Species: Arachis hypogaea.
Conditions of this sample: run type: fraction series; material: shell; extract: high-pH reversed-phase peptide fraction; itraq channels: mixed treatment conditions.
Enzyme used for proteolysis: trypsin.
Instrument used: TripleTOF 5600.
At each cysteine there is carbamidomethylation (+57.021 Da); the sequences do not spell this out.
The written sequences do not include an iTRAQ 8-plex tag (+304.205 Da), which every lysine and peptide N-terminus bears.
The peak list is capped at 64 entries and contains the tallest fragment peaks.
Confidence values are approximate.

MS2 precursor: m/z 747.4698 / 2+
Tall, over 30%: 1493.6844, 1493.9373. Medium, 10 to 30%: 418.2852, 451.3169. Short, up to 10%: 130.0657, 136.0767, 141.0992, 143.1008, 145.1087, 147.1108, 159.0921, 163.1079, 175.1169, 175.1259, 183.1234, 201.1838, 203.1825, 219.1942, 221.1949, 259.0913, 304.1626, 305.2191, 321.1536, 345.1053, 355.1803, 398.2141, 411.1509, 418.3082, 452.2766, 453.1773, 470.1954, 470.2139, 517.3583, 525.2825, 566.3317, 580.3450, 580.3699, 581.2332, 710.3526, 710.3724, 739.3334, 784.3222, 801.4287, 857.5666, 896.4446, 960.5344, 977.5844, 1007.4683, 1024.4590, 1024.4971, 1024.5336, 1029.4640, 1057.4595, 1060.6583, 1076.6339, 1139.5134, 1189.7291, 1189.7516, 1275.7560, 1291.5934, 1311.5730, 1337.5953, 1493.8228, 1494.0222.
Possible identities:
1) LVCIPRK (prob. 35%)
2) LVVQLADK (prob. 25%)
More than one sequence is compatible with the scan.
Measured neutral mass: 1492.925 Da
Ion assignments under the best match: y1+ at 451.32; y5+ at 977.58; y6+ at 1076.63; b2+ at 517.36; parent+ at 1493.94